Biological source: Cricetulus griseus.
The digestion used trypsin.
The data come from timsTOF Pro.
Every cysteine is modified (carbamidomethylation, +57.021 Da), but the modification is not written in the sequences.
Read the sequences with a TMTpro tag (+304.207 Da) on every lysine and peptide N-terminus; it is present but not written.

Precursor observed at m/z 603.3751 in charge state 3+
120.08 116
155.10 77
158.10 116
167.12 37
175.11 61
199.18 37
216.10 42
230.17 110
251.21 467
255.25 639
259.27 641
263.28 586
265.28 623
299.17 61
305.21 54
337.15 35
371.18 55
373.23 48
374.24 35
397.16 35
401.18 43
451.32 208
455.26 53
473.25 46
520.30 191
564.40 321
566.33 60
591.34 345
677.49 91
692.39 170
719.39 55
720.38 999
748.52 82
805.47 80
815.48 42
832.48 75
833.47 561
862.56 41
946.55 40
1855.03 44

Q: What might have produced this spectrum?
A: SQAEIINAILK (0.99)

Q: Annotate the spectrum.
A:
| m/z | ion |
|---|---|
| 451.32 | y1 |
| 564.40 | y2 |
| 677.49 | y3 |
| 748.52 | y4 |
| 862.56 | y5 |
| 520.30 | b2 |
| 591.34 | b3 |
| 720.38 | b4 |
| 833.47 | b5 |
| 946.55 | b6 |
| 692.39 | a4 |
| 805.47 | a5 |
| 299.17 | internal-INA |
| 305.21 | intact tag |

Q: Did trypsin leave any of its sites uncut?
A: Zero missed sites.

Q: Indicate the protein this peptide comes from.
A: HEAT repeat-containing protein 3 (Heatr3, A0A8C2N3W2), residues 268 to 278; it is shared, with other genes numbering 1.

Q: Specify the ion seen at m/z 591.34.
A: m/z 591.34 is identified as b3, representing the first 3 residues (SQA), charge 1+.